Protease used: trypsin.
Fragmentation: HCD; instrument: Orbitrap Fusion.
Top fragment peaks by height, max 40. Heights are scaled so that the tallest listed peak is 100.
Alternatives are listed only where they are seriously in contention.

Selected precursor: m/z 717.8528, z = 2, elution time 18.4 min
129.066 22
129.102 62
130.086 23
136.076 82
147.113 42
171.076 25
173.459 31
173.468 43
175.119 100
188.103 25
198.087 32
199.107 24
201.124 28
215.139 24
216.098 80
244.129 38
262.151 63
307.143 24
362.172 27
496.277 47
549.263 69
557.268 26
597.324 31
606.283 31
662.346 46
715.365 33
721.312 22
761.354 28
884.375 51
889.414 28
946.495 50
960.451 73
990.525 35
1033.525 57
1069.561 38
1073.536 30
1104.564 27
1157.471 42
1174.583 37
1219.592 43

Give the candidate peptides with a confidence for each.
YPTIAQENGTQGR (high, 99%)

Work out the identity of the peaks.
136.08: imm(Y)
175.12: y1
362.17: b3
761.35: y7
889.41: y8
960.45: y9
1073.54: y10
1174.58: y11

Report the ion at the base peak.
That's y1 at m/z 175.119, in other words the last residue (R), charge 1+.

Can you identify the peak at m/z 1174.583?
m/z 1174.583, ion y11, the last 11 residues (TIAQENGTQGR), charge 1+.